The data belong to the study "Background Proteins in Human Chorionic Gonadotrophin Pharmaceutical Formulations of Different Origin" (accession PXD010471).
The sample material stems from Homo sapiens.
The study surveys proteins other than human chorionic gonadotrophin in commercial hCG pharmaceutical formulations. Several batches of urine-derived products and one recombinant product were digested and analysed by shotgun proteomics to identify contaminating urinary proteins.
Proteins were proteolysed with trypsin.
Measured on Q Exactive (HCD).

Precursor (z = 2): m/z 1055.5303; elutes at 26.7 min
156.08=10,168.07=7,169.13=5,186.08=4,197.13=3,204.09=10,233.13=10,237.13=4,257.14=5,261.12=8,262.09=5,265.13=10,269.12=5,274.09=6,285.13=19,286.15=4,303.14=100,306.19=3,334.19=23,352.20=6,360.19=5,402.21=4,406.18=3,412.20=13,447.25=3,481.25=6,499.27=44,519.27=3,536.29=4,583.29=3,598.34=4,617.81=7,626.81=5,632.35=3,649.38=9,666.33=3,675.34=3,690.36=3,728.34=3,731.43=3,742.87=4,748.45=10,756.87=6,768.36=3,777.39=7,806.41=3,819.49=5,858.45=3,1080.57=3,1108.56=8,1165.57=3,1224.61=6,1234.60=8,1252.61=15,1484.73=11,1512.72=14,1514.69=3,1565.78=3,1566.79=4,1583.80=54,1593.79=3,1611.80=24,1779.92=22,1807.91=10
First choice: ERHIIVAC(cam)EGSPYVPVHF, probability 95%
Modifications: carbamidomethylation on C8; Molecular formula: C96H144N26O26S; Calculated monoisotopic mass: 2109.0466 Da; Protein match: Ribonuclease pancreatic (RNASE1, P07998); Location: 131-148; Protein's organism: Homo sapiens; Precursor neutral mass: 2109.046 Da; Cleavage: one end was not made by the enzyme
Peak annotations:
156.08=10 [n/a],168.07=7 [n/a],169.13=5 [internal VP-CO],186.08=4 [n/a],197.13=3 [internal VP],204.09=10 [n/a],233.13=10 [internal PY-CO],237.13=4 [internal VH],257.14=5 [n/a],261.12=8 [internal PY],262.09=5 [n/a],265.13=10 [n/a],269.12=5 [b2-NH3],274.09=6 [n/a],285.13=19 [y2-H2O],286.15=4 [b2],303.14=100 [y2],306.19=3 [n/a],334.19=23 [internal PVH],352.20=6 [n/a],360.19=5 [internal PYV],402.21=4 [y3],406.18=3 [b3-NH3],412.20=13 [n/a],447.25=3 [n/a],481.25=6 [y4-H2O],499.27=44 [y4],519.27=3 [b4-NH3],536.29=4 [b4],583.29=3 [b10^2],598.34=4 [y5],617.81=7 [b11-H2O^2],626.81=5 [b11^2],632.35=3 [b5-NH3],649.38=9 [b5],666.33=3 [b12-H2O^2],675.34=3 [b12^2],690.36=3 [n/a],728.34=3 [n/a],731.43=3 [b6-NH3],742.87=4 [n/a],748.45=10 [b6],756.87=6 [b13^2],768.36=3 [n/a],777.39=7 [n/a],806.41=3 [b14^2],819.49=5 [b7],858.45=3 [y7],1080.57=3 [a9],1108.56=8 [b9],1165.57=3 [b10],1224.61=6 [a11],1234.60=8 [b11-H2O],1252.61=15 [b11],1484.73=11 [a13],1512.72=14 [b13],1514.69=3 [n/a],1565.78=3 [n/a],1566.79=4 [n/a],1583.80=54 [a14],1593.79=3 [b14-H2O],1611.80=24 [b14],1779.92=22 [a16],1807.91=10 [b16]